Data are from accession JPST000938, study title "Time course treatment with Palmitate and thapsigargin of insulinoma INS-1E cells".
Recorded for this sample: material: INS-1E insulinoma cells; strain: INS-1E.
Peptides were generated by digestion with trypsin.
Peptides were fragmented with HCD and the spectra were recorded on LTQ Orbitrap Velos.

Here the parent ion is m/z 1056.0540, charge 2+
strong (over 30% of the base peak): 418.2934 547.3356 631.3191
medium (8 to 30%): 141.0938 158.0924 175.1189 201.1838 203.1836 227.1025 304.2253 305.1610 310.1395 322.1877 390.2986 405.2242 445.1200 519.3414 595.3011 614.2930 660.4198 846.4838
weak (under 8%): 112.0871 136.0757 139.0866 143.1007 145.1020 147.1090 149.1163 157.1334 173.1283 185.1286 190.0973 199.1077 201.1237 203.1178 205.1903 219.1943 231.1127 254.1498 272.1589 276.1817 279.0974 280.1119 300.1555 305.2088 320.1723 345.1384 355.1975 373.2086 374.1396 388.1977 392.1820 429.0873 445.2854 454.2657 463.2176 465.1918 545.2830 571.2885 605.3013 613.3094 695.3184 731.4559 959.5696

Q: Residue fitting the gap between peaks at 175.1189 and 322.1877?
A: The gap equals 147.0688 and corresponds to phenylalanine (F), which has a residue mass of 147.0684.

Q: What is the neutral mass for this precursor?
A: 2110.093 Da, the result of (m/z minus 1.00728) times 2.

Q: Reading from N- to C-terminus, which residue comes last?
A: Arginine, i.e. R.

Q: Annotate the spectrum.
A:
m/z 175.1189: y1 +R
m/z 322.1877: y2 +F
m/z 695.3184: y5 +PEM[Oxidation]
m/z 418.2934: b1 +[iTRAQ8plex]-L
m/z 547.3356: b2 +E
m/z 660.4198: b3 +L
m/z 731.4559: b4 +A
m/z 846.4838: b5 +D
m/z 959.5696: b6 +L
m/z 158.0924: y1-NH3
m/z 305.1610: y2-NH3
m/z 405.2242: y3-CH4SO
m/z 631.3191: y5-CH4SO
m/z 390.2986: a1
m/z 519.3414: a2
m/z 300.1555: int LAD
m/z 345.1384: int TQD
m/z 374.1396: int PEM[Oxidation]
m/z 112.0871: Imm-R-NH3
m/z 305.2088: tag ion

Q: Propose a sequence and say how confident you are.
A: [iTRAQ8plex]-LELADLLTQDPEM[Oxidation]FR
Confidence in the match: high

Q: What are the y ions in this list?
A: y1, y2 and y5.

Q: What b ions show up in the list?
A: b1, b2, b3, b4, b5 and b6.

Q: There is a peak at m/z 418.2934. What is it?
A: At m/z 418.2934 the ion is b1, which denotes the first residue (L), charge 1+.

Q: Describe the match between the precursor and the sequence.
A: theoretical_mz=1056.0534; error=+0.5 ppm.